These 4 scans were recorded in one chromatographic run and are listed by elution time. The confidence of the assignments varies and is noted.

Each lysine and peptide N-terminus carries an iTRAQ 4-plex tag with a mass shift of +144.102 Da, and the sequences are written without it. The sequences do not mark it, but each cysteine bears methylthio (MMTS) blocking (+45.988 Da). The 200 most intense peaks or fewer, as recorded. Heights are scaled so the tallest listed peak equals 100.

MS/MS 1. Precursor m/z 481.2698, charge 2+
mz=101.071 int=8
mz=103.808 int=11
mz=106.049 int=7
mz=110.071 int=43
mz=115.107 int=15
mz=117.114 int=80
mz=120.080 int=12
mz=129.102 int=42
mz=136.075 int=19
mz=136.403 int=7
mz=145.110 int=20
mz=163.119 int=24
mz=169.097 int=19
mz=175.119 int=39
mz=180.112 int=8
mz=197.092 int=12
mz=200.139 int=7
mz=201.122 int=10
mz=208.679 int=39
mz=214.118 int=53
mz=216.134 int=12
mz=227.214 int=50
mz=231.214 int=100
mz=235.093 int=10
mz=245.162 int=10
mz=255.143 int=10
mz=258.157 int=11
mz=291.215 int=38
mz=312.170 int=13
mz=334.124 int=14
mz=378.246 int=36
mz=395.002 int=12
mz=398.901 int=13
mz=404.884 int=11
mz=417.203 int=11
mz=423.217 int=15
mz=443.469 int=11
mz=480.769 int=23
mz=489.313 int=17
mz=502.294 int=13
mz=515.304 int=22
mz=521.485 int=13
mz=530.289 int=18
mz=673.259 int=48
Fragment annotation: none
Matches: none found

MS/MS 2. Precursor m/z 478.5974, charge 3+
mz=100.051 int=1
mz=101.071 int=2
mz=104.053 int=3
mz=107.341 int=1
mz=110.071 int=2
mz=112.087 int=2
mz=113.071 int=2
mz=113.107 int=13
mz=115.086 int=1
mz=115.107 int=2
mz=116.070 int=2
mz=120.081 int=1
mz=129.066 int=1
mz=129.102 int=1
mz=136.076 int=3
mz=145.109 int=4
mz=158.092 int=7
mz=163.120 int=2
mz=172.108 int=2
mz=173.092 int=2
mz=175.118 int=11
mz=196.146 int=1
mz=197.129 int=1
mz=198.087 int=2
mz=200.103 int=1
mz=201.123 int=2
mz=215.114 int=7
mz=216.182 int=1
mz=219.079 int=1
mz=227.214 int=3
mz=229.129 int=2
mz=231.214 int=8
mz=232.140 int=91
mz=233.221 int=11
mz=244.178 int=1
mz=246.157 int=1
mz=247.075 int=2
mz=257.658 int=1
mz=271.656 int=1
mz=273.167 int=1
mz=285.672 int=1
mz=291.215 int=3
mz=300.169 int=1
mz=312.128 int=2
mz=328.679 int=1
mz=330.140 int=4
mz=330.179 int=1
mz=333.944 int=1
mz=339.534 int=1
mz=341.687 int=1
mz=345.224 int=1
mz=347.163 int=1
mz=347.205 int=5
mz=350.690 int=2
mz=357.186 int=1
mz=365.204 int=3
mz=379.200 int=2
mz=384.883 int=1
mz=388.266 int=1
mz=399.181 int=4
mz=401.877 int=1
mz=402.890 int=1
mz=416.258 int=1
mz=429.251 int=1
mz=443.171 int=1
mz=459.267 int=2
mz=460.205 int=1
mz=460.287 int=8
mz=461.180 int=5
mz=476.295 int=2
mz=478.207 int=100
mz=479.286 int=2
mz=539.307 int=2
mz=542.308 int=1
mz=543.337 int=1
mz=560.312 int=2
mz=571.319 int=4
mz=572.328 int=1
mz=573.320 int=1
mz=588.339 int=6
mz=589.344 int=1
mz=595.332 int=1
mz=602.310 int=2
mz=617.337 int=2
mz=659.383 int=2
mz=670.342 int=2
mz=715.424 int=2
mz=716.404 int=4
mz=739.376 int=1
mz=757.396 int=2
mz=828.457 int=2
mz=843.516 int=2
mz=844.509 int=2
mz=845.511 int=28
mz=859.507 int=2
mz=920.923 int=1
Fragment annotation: 175.118 y1 +R, 246.157 y2 +A, 347.205 y3 +T, 460.287 y4 +I, 588.339 y5 +Q, 659.383 y6 +A, 716.404 y7 +G, 244.178 b1 +V, 345.224 b2 +T, 459.267 b3 +N, 560.312 b4 +T, 617.337 b5 +G, 158.092 y1-NH3, 229.129 y2-NH3, 330.179 y3-NH3, 571.319 y5-NH3, 285.672 y5-H2O 2+, 542.308 b4-H2O, 757.396 b7-H2O, 216.182 a1, 589.344 a5, 101.071 imm(Q), 112.087 imm(R-NH3), 145.109 cleaved tag, 115.107 reporter ion
Matches:
1. VTNTGTGAQITAR	99%
Bond coverage: 12 of 12 | Stretches of unproven order: none

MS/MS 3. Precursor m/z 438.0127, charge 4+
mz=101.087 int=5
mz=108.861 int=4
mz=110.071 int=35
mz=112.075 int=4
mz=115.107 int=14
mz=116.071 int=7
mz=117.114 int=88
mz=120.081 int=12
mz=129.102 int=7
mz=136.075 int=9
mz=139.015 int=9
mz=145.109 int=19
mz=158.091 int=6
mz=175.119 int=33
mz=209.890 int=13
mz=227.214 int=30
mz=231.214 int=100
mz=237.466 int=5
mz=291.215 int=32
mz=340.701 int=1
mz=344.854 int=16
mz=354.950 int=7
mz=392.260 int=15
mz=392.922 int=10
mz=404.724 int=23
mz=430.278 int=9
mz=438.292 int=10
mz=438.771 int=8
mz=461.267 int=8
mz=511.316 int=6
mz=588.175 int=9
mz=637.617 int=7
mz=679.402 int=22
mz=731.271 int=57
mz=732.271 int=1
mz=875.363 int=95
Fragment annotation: 291.215 y1 +K, 392.260 y2 +T, 679.402 b3 +FKD, 404.724 b4 2+ +E, 461.267 b5 2+ +I, 110.071 imm(H), 120.081 imm(F), 145.109 cleaved tag, 115.107 reporter ion, 117.114 reporter ion
Matches:
1. FKDEIISVHTK	85%
2. another sequence or form	15%
Bond coverage: 5 of 10 | Stretches of unproven order: F1-D3, I6-H9

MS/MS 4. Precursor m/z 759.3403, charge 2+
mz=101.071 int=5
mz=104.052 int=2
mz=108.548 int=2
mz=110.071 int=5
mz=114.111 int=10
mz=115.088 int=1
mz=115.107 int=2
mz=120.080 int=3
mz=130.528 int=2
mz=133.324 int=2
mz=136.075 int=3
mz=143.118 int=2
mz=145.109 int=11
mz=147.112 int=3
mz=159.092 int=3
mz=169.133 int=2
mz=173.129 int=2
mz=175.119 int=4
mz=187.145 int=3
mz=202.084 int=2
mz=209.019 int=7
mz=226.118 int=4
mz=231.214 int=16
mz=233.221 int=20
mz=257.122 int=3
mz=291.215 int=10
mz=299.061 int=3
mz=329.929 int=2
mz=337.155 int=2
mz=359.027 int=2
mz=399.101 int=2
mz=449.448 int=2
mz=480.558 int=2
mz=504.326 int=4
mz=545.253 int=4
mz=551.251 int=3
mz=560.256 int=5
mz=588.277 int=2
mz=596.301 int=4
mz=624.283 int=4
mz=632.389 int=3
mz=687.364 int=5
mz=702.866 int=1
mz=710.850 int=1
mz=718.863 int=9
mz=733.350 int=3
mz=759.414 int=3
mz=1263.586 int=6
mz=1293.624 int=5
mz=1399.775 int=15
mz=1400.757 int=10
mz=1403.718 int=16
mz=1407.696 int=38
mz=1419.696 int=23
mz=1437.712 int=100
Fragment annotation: none
Matches: no reliable match

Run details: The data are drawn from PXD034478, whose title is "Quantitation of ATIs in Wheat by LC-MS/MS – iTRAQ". Species in the dataset: Triticum aestivum and Triticum turgidum subsp. durum. Flour extracted with 50% 1-propanol/Tris/DTT (total extractable protein), acetone precipitation, trypsin digestion, iTRAQ 4-plex labelling, high-pH RP fractionation into 12 fractions, nanoLC on PepMap C18 with Q Exactive HF DDA. Conditions of this sample: material: wholemeal flour (grain); extract: total extractable protein (50% 1-propanol, Tris-HCl, DTT), tryptic peptides; itraq mix: control cultivar (114, 116) and ATI-silenced line (115, 117). The enzyme used for digestion was trypsin. Acquired on Q Exactive HF.